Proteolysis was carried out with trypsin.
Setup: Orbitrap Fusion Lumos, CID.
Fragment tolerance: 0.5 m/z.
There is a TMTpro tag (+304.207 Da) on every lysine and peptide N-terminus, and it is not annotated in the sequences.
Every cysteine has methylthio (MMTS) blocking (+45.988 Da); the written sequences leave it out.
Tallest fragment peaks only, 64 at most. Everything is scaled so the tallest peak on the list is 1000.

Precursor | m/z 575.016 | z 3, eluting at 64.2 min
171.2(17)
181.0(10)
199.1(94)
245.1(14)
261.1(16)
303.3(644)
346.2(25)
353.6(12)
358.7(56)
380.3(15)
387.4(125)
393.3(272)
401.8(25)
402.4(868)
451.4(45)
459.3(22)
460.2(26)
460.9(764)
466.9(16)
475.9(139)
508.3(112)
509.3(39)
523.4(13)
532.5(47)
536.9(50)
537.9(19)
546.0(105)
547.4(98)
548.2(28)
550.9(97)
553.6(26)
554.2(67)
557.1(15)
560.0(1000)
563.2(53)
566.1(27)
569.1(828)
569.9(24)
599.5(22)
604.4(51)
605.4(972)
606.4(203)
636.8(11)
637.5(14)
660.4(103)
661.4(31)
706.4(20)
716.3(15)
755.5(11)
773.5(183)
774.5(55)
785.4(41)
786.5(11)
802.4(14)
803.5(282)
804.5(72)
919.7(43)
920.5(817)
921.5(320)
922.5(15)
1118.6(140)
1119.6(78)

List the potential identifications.
EILLM[Oxidation]PTPGK
Conf.: 0.99

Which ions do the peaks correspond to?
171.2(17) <unassigned>
181.0(10) <unassigned>
199.1(94) <unassigned>
245.1(14) <unassigned>
261.1(16) <unassigned>
303.3(644) <y3²⁺>
346.2(25) <unassigned>
353.6(12) <unassigned>
358.7(56) <unassigned>
380.3(15) <unassigned>
387.4(125) <b4²⁺>
393.3(272) <y5-H2O²⁺>
401.8(25) <unassigned>
402.4(868) <y5²⁺>
451.4(45) <y1>
459.3(22) <unassigned>
460.2(26) <unassigned>
460.9(764) <b5²⁺>
466.9(16) <unassigned>
475.9(139) <y6²⁺>
508.3(112) <y2>
509.3(39) <unassigned>
523.4(13) <unassigned>
532.5(47) <y7²⁺>
536.9(50) <unassigned>
537.9(19) <unassigned>
546.0(105) <unassigned>
547.4(98) <b2>
548.2(28) <unassigned>
550.9(97) <b7-H2O²⁺>
553.6(26) <unassigned>
554.2(67) <unassigned>
557.1(15) <unassigned>
560.0(1000) <b7²⁺>
563.2(53) <unassigned>
566.1(27) <unassigned>
569.1(828) <parent-H2O³⁺>
569.9(24) <unassigned>
599.5(22) <b8-H2O²⁺>
604.4(51) <unassigned>
605.4(972) <y3>
606.4(203) <y3+i>
636.8(11) <unassigned>
637.5(14) <unassigned>
660.4(103) <b3>
661.4(31) <b3+i>
706.4(20) <y4>
716.3(15) <unassigned>
755.5(11) <unassigned>
773.5(183) <b4>
774.5(55) <b4+i>
785.4(41) <unassigned>
786.5(11) <unassigned>
802.4(14) <unassigned>
803.5(282) <y5>
804.5(72) <y5+i>
919.7(43) <unassigned>
920.5(817) <b5>
921.5(320) <b5+i>
922.5(15) <unassigned>
1118.6(140) <b7>
1119.6(78) <b7+i>

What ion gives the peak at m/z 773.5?
m/z 773.5, ion b4, the first 4 residues (EILL), charge 1+.

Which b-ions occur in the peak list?
b2, b3, b4, b5 and b7.

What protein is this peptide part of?
ALK tyrosine kinase receptor (ALK, Q9UM73), residues 374 to 383.

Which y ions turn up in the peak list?
y1, y2, y3, y4, y5, y6 and y7.